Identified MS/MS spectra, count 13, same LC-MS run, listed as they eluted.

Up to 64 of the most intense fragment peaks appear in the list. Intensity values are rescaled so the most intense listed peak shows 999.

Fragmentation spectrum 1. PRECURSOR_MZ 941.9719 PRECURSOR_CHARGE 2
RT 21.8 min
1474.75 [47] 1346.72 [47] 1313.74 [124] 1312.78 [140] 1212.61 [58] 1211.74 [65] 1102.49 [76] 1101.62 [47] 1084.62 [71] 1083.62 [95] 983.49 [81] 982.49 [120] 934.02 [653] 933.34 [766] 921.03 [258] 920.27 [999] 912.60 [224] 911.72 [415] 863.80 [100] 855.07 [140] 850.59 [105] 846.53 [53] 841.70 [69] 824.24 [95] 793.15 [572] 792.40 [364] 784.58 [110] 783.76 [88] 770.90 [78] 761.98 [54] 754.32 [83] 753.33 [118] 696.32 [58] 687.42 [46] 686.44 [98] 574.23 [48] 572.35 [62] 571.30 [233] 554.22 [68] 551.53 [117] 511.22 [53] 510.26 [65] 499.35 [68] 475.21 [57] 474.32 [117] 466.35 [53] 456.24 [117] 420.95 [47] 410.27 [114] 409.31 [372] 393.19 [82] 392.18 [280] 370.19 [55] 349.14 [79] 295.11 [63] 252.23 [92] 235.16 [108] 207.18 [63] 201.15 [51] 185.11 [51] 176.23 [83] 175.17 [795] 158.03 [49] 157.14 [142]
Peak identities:
- y1+ +R, 175.17
- y3+ +PH, 409.31
- y4+ +T, 510.26
- y6+ +SV, 696.32
- y7+ +G, 753.33
- y8+ +A, 824.24
- y9+ +S, 911.72
- y10+ +A, 982.49
- y11+ +T, 1083.62
- y12+ +Q, 1211.74
- y13+ +T, 1312.78
- y15++ +RD, 792.40
- b2+ +AI, 185.11
- b4+ +DR, 456.24
- b5+ +D, 571.30
- b15+, 1474.75
- b17++ +PH, 855.07
- y2-NH3+, 295.11
- y3-NH3+, 392.18
- b5-NH3+, 554.22
- a11+, 1102.49
- a2+ or y1-H2O+, 157.14
- precursor-H2O++, 933.34
- y3-NH3+ 13C, 393.19
- y3+ 13C, 410.27
- b5+ 13C, 572.35
- y9+ 13C, 912.60
- y10+ 13C, 983.49
- y11+ 13C, 1084.62
- y12+ 13C, 1212.61
- y13+ 13C, 1313.74
Putative IDs:
1. AIDRDTQTASAGSVTPHR (confidence 99%)
Formula: C76H127N27O29
Precursor mass error: -0.0 ppm

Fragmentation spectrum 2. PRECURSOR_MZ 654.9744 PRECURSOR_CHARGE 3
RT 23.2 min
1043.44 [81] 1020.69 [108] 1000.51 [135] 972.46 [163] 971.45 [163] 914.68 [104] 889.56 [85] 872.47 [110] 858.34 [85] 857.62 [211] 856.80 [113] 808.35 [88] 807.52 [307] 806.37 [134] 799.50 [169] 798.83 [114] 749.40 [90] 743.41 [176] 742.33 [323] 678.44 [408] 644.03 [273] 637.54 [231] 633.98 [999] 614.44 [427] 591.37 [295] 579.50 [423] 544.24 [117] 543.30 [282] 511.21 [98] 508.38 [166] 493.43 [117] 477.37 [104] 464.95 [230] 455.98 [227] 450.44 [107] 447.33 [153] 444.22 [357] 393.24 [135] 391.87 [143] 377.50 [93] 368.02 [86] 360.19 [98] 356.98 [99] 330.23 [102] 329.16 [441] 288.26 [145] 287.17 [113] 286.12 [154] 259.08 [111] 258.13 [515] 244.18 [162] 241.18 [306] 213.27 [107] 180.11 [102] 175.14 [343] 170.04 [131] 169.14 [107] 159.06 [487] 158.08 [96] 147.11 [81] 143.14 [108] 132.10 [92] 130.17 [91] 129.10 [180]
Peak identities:
- y1+ +R, 175.14
- y3+ +AM(ox), 393.24
- y4+ +D, 508.38
- y6+ +AV, 678.44
- y7+ +A, 749.40
- y8+ +G, 806.37
- b2+ +WV, 286.12
- b7+, 799.50
- b8++ +E, 464.95
- b9++ +G, 493.43
- b11++ +GD, 579.50
- a2+, 258.13
- W immonium, 159.06
Putative IDs:
1. WVGRGDKEGGDGAAVDAM(ox)R (confidence 99%)
Formula: C80H127N27O29S
Precursor mass error: -0.0 ppm

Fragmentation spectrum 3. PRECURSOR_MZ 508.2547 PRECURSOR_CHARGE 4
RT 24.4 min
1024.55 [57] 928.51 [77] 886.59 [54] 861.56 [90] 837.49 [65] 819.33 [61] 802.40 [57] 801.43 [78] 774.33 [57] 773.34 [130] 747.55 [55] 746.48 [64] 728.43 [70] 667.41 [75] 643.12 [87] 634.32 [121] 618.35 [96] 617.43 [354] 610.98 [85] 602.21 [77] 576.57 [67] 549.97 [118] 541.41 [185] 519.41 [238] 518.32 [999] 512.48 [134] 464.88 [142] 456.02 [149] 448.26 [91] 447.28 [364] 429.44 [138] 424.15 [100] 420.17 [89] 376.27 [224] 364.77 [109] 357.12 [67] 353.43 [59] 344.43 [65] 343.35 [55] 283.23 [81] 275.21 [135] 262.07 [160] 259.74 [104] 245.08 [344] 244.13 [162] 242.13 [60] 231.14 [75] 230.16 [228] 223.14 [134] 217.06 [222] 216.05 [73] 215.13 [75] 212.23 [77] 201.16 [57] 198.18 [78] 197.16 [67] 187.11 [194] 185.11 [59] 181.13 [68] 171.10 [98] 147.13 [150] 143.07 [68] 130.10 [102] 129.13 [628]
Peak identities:
- y1+ +K, 147.13
- y2+ +K, 275.21
- y3+ +T, 376.27
- y4+ +A, 447.28
- y5+ +A, 518.32
- y5++, 259.74
- y6+ +V, 617.43
- y7+ +E, 746.48
- y8+ +D, 861.56
- b2+ +M(ox)N, 262.07
- b4+ +TG, 420.17
- b7++ +GVH, 357.12
- b9++ +GS, 429.44
- b10+ +A, 928.51
- b10++, 464.88
- b12++ +LG, 549.97
- b14++ +AD, 643.12
- y1-H2O+, 129.13
- b2-H2O+, 244.13
- b2-NH3+, 245.08
- b11-H2O++, 512.48
- y4+ 13C, 448.26
- y5+ 13C, 519.41
- y6+ 13C, 618.35
Putative IDs:
1. M(ox)NTGGVHGSALGADEVAATKK (confidence 99%)
Formula: C83H140N26O31S
Precursor mass error: -0.1 ppm

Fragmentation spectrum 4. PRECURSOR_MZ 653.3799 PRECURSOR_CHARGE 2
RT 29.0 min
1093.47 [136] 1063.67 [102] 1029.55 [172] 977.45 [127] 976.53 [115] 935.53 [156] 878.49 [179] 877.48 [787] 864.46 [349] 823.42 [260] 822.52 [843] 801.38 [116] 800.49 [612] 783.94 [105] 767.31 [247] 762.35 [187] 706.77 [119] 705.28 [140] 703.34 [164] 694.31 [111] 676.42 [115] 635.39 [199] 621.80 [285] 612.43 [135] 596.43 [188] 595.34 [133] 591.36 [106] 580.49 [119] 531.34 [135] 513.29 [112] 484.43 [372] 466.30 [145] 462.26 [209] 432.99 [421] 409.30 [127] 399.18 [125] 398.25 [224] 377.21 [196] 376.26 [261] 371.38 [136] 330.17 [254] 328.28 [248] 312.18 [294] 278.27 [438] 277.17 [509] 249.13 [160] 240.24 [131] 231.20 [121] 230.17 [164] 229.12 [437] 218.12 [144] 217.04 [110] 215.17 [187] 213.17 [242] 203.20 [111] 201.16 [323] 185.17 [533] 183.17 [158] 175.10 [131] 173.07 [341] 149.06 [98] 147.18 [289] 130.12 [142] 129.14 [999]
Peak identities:
- y1+ +K, 147.18
- y4+ +GHG, 398.25
- y5+ +D, 513.29
- y6+ +V, 612.43
- y8+ +PI, 822.52
- y9+ +L, 935.53
- y10+ +K, 1063.67
- b3+ +IEK, 371.38
- b4+ +L, 484.43
- b6+ +PI, 694.31
- y1-H2O+, 129.14
- y6-NH3+, 595.34
- b4-H2O+, 466.30
- b6-H2O+, 676.42
- a2+, 215.17
- y8+ 13C, 823.42
Putative IDs:
1. IEKLPIVDGHGK (confidence 99%)
Formula: C59H100N16O17
Precursor mass error: +0.0 ppm

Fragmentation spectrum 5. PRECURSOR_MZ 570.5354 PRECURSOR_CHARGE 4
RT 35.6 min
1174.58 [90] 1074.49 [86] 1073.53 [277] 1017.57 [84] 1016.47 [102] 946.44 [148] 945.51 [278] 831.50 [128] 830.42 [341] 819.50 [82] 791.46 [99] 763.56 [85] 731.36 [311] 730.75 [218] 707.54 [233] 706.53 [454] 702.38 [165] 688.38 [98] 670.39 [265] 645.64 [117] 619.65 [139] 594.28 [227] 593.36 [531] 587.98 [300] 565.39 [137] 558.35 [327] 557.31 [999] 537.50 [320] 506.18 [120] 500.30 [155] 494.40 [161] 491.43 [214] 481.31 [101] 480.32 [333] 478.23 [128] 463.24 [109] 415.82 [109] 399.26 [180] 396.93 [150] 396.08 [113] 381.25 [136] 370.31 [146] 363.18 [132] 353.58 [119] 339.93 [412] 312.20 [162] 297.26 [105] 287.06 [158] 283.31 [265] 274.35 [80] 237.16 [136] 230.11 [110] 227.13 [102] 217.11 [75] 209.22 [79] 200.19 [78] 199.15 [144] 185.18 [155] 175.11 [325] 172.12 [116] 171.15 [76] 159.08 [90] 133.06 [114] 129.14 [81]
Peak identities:
- y1+ +R, 175.11
- y2+ +H, 312.20
- y3+ +S, 399.26
- y4+ +T, 500.30
- y5+ +G, 557.31
- y6+ +L, 670.39
- y7+ +C(cam), 830.42
- y7++, 415.82
- y8+ +D, 945.51
- y9+ +A, 1016.47
- y10+ +G, 1073.53
- y11+ +T, 1174.58
- y11++, 587.98
- y12++ +D, 645.64
- y15++ +GGG, 730.75
- b3+ +DKH, 381.25
- b4+ +V, 480.32
- b5+ +I, 593.36
- b5++, 297.26
- b6+ +I, 706.53
- b7+ +I, 819.50
- b2-NH3+, 227.13
- b3-H2O+, 363.18
- b4-NH3+, 463.24
- b6-H2O+, 688.38
- a5+, 565.39
- b16+++ or y10++, 537.50
- y14++ or b21+++, 702.38
- b4+ 13C, 481.31
- y5+ 13C, 558.35
- b5+ 13C, 594.28
- b6+ 13C, 707.54
- y7+ 13C, 831.50
- y8+ 13C, 946.44
- y9+ 13C, 1017.57
- y10+ 13C, 1074.49
Putative IDs:
1. DKHVIIIGGGDTGADC(cam)LGTSHR (confidence 99%)
Formula: C94H155N31O33S
Precursor mass error: +0.0 ppm

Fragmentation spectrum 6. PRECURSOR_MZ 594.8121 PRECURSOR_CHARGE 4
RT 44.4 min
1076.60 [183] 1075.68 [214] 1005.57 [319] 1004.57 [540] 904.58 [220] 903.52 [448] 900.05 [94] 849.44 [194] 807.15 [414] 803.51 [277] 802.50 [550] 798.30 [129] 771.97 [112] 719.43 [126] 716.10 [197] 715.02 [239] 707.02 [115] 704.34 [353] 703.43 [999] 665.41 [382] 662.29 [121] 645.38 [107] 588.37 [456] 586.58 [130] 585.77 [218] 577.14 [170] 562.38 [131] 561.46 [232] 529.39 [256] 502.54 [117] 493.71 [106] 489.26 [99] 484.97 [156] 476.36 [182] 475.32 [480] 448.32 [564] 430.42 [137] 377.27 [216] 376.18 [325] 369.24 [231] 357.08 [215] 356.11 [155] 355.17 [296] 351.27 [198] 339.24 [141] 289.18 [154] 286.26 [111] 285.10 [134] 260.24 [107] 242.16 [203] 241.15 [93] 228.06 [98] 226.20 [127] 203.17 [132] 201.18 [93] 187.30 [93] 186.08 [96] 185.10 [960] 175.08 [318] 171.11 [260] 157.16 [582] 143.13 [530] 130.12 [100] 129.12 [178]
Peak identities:
- y1+ +R, 175.08
- y4+ +ATT, 448.32
- y5+ +L, 561.46
- y6+ +T, 662.29
- y7+ +G, 719.43
- b7+, 849.44
- b12++, 665.41
- y1-H2O+, 157.16
- y6-NH3+, 645.38
- b6-H2O+, 703.43
- b13-H2O++ or y14-H2O++, 707.02
- b6-H2O+ 13C, 704.34
Putative IDs:
1. YRDDNGKPQIAATLNGTLATTR (confidence 90%)
Formula: C100H166N32O35
Precursor mass error: -0.0 ppm

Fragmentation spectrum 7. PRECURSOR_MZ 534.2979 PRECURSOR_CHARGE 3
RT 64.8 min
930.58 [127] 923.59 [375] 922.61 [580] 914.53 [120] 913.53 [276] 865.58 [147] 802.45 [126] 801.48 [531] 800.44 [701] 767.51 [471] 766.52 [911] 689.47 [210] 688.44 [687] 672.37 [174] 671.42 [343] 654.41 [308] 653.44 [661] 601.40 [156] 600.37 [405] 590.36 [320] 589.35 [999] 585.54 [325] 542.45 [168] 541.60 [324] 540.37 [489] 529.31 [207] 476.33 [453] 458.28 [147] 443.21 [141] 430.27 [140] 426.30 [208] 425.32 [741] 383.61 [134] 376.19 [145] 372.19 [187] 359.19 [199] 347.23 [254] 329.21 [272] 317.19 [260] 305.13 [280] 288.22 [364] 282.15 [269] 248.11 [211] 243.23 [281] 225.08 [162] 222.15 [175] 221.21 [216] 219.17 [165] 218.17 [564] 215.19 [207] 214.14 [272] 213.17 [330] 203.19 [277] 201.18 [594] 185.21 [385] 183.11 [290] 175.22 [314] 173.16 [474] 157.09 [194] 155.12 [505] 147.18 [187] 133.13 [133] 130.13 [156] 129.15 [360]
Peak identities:
- y1+ +K, 147.18
- y2+ +A, 218.17
- y3+ +E, 347.23
- y4+ +E, 476.33
- y5+ +L, 589.35
- y6+ +V, 688.44
- y8+ +EL, 930.58
- b3++ +KIA, 157.09
- b5+ +TD, 529.31
- b6+ +A, 600.37
- b7+ +A, 671.42
- b8+ +E, 800.44
- b9+ +L, 913.53
- y1-H2O+, 129.15
- y3-H2O+, 329.21
- y4-H2O+, 458.28
- y5+ 13C, 590.36
- b6+ 13C, 601.40
- b7+ 13C, 672.37
- y6+ 13C, 689.47
- b9+ 13C, 914.53
Putative IDs:
1. KIATDAAELVLEEAK (confidence 99%)
Formula: C70H121N17O25
Precursor mass error: -0.1 ppm

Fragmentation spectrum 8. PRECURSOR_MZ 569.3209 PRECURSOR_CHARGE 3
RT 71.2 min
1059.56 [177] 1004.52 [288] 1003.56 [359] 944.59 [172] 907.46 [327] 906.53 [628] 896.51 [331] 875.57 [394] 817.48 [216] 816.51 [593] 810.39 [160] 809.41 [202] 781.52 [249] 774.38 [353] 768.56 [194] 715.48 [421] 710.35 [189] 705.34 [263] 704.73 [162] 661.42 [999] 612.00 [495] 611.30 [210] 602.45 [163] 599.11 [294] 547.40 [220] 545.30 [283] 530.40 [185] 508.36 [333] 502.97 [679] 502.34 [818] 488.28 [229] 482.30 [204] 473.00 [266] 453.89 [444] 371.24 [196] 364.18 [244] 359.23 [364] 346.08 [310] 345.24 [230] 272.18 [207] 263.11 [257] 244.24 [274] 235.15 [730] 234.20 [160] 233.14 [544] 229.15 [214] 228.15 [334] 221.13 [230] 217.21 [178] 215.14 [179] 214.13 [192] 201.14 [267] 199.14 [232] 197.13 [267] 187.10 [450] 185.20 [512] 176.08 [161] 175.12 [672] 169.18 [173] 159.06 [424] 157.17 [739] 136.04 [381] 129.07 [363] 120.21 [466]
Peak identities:
- y1+ +R, 175.12
- y3+ +LA, 359.23
- y5+ +AD, 545.30
- y7+ +GL, 715.48
- y8+ +T, 816.51
- y9+ +K, 944.59
- y9++, 473.00
- y10+ +D, 1059.56
- y10++, 530.40
- y11++ +Y, 612.00
- y12++ +V, 661.42
- y13++ +S, 705.34
- y14+++ +I, 508.36
- b2+ +AL, 185.20
- y2-H2O+, 228.15
- a2+ or y1-H2O+, 157.17
- Y immonium, 136.04
- y8+ 13C, 817.48
Putative IDs:
1. ALISVYDKTGLADLAR (confidence 99%)
Formula: C76H128N20O24
Precursor mass error: -0.1 ppm

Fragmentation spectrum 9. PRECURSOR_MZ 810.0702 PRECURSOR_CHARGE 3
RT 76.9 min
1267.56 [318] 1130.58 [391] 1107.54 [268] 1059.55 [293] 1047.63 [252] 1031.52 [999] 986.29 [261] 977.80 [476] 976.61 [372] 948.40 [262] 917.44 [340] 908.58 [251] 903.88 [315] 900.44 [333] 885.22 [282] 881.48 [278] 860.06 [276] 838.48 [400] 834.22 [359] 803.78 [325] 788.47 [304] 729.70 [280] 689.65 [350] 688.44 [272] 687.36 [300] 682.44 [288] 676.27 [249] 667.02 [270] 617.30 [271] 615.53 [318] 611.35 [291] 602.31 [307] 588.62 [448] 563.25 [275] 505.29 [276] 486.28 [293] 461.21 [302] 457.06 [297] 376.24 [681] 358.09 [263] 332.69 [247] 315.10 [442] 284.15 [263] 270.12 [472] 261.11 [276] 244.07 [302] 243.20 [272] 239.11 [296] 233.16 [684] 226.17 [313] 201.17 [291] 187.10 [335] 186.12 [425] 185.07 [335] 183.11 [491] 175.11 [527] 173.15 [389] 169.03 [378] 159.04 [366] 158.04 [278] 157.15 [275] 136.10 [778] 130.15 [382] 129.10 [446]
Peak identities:
- y1+ +R, 175.11
- y6+, 588.62
- y7+ +V, 687.36
- y11+, 1107.54
- y12+ +C(cam), 1267.56
- y17++, 860.06
- y18++ +D, 917.44
- b2+ +TH, 239.11
- b9+, 838.48
- y1-H2O+, 157.15
- y1-NH3+, 158.04
- y18-H2O++, 908.58
Putative IDs:
1. THATLADGAPILC(cam)DSSMVAAGITR (confidence 90%)
Formula: C101H170N30O35S2
Precursor mass error: +0.1 ppm

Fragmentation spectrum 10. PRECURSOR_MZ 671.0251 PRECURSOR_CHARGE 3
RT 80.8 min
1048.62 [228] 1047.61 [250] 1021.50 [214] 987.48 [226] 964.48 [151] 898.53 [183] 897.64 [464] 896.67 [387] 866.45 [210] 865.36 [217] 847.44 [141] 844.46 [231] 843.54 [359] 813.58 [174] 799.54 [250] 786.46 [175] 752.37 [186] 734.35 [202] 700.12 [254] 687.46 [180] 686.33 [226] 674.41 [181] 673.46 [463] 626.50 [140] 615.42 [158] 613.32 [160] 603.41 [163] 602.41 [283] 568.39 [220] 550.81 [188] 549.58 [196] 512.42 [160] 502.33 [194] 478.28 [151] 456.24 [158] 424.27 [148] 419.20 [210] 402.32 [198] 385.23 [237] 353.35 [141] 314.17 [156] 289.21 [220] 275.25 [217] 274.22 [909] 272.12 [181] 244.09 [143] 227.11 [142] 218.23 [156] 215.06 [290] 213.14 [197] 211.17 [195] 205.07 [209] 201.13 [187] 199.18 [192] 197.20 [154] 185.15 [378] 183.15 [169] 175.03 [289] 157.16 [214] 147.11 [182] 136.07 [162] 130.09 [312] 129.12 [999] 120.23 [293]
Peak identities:
- y1+ +K, 147.11
- y2+ +A, 218.23
- y3+ +A, 289.21
- y4+ +L, 402.32
- y6+ +AE, 602.41
- y7+ +A, 673.46
- y8+ +L, 786.46
- y9+ +G, 843.54
- y11+ +GF, 1047.61
- b6+, 568.39
- b8+ +PS, 752.37
- b9+ +L, 865.36
- b10+ +V, 964.48
- b11+ +G, 1021.50
- b13++ +FG, 613.32
- b19++, 897.64
- y1-H2O+, 129.12
- y2-NH3+, 201.13
- y4-NH3+, 385.23
- b8-H2O+, 734.35
- b9-H2O+, 847.44
- b11-H2O++, 502.33
- F immonium, 120.23
- y7+ 13C, 674.41
- y9+ 13C, 844.46
Putative IDs:
1. GGTHNTPSLVGFGLAAELAAK (confidence 99%)
Formula: C89H143N25O28
Precursor mass error: +0.0 ppm

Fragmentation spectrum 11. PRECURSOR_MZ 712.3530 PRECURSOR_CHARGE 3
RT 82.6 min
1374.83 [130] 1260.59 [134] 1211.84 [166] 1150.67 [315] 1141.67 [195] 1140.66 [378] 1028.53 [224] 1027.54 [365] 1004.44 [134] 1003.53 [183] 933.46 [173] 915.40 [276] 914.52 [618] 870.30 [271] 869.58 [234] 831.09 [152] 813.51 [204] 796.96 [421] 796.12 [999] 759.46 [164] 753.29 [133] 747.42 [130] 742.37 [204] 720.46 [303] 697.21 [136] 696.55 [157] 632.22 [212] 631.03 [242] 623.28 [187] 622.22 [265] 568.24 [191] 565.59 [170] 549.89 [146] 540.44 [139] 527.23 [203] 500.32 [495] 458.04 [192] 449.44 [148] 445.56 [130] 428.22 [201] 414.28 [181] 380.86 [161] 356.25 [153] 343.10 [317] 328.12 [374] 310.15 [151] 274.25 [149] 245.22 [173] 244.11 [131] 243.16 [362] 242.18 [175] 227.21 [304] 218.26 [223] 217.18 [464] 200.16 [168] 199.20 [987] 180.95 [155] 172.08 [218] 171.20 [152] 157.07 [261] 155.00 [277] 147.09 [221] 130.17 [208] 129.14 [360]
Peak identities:
- y1+ +K, 147.09
- y6+, 622.22
- y7+ +H, 759.46
- y9+ +DE, 1003.53
- y10+ +F, 1150.67
- y12++ +EL, 697.21
- y13++ +T, 747.42
- y14++ +P, 796.12
- y15++ +F, 869.58
- b2+ +VG, 157.07
- y7-NH3+, 742.37
- b6-H2O+, 527.23
- a2+ or y1-H2O+, 129.14
- y9+ 13C, 1004.44
Putative IDs:
1. VGSGPFPTELFDEHGAYLAK (confidence 99%)
Formula: C99H143N23O30
Precursor mass error: +0.0 ppm

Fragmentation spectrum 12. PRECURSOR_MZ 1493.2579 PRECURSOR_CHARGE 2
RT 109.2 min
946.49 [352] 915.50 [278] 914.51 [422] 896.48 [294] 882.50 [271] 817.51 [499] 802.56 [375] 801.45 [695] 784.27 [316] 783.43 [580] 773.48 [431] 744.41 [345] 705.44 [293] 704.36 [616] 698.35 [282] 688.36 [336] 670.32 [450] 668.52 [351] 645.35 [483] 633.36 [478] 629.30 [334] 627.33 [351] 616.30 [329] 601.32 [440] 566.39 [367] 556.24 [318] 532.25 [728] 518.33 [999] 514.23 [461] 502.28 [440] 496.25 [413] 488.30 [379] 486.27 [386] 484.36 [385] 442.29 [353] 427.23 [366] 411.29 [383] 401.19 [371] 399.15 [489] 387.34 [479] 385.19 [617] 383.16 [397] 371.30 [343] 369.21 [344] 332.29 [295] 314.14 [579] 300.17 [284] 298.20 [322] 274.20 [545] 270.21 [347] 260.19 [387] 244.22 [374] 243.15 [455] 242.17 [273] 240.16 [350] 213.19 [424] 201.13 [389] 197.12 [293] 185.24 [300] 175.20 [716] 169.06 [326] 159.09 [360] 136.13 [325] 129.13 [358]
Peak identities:
- y1+ +R, 175.20
- y2+ +V, 274.20
- y3+ +L, 387.34
- y4+ +M, 518.33
- y5+ +D, 633.36
- y6+ +A, 704.36
- y7+ +I, 817.51
- y8+ +E, 946.49
- b3+ +LGV, 270.21
- b4+ +D, 385.19
- b5+ +T, 486.27
- b6+ +D, 601.32
- b7+ +S, 688.36
- b8+ +L, 801.45
- b9+ +L, 914.51
- b7-H2O+, 670.32
- b8-H2O+, 783.43
- b9-H2O+, 896.48
- a3+, 242.17
- y6+ 13C, 705.44
- b8-H2O+ 13C, 784.27
- b8+ 13C, 802.56
- b9+ 13C, 915.50
Putative IDs:
1. LGVDTDSLLVSQPDTGEQALEIADMLVR (confidence 99%)
Formula: C127H213N33O47S
Precursor mass error: +0.0 ppm

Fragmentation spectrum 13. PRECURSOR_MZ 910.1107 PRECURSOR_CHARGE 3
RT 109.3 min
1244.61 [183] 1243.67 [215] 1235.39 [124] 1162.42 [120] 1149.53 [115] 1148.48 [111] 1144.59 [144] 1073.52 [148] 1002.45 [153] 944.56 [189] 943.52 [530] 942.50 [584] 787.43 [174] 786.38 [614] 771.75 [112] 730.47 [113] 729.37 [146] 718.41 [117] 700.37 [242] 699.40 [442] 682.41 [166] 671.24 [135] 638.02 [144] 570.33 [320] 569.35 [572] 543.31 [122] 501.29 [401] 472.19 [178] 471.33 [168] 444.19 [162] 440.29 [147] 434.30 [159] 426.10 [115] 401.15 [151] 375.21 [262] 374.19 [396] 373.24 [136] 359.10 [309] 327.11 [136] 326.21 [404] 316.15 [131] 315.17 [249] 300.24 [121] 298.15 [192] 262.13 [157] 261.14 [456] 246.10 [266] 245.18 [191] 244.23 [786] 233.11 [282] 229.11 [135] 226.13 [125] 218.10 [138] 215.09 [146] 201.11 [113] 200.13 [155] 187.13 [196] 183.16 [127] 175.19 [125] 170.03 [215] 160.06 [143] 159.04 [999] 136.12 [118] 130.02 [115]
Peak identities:
- y2+ +PK, 244.23
- y3+ +D, 359.10
- y5+ +PI, 569.35
- y6+ +L, 682.41
- y8+ +PY, 942.50
- b2+ +VD, 215.09
- b4+ +AD, 401.15
- b6+ +AA, 543.31
- b8+ +GA, 671.24
- b9+ +D, 786.38
- y2-H2O+, 226.13
- a2+, 187.13
- a5+, 444.19
- b5+ or y4+, 472.19
- Y immonium, 136.12
- W immonium, 159.04
- b9+ 13C, 787.43
Putative IDs:
1. VDADAAGADMDDILWQVPYLPIDPK (confidence 90%)
Formula: C123H186N28O40S
Precursor mass error: +0.0 ppm

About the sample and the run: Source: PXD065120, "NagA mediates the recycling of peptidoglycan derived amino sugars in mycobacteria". The sample originates from Mycolicibacterium smegmatis. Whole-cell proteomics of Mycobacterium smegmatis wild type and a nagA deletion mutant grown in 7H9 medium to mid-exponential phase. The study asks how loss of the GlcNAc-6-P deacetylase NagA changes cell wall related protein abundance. Experimental condition: material: whole cells; medium: Middlebrook 7H9; time: mid-exponential phase (OD600 0.8); genotype: wild type. Proteins were proteolysed with trypsin. Measured on Orbitrap Fusion. MS2 resolution: low (0.5 m/z tolerance).